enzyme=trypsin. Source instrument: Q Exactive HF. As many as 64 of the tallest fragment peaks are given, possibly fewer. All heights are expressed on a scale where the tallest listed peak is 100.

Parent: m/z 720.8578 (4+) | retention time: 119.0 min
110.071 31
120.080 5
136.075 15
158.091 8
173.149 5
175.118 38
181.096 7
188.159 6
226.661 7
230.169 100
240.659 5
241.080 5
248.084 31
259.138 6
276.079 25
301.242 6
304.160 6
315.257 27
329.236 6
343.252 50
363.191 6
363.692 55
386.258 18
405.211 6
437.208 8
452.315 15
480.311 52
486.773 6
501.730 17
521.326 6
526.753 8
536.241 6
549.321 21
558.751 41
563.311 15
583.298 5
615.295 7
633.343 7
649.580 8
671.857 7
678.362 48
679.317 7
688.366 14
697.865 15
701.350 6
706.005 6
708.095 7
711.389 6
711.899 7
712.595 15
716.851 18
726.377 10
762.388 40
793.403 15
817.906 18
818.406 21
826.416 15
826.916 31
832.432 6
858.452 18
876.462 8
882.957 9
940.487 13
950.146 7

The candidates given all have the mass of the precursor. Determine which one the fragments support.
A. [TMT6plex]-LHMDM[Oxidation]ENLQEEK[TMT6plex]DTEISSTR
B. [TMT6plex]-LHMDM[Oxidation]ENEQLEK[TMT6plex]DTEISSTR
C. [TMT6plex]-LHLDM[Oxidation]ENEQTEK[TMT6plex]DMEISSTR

A, which is [TMT6plex]-LHMDM[Oxidation]ENLQEEK[TMT6plex]DTEISSTR. b and y ions matched: 18 for A, 14 for B and 5 for C.

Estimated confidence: almost certain
Fragment assignments:
mz,ion
110.071,immonium H
158.091,y1-NH3
175.118,y1
230.169,tag ion
240.659,b2++
259.138,y2-NH3
315.257,a1
343.252,b1
363.692,b4++
437.208,b5++
452.315,a2
480.311,b2
501.730,b6++
558.751,b7++
563.311,y5
615.295,b8++
633.343,y9++
679.317,b9++
697.865,y10++
726.377,b4
762.388,y11++
793.403,y7
817.906,y12-NH3++
818.406,y12-NH3++ M+1
826.416,y12++
882.957,y13++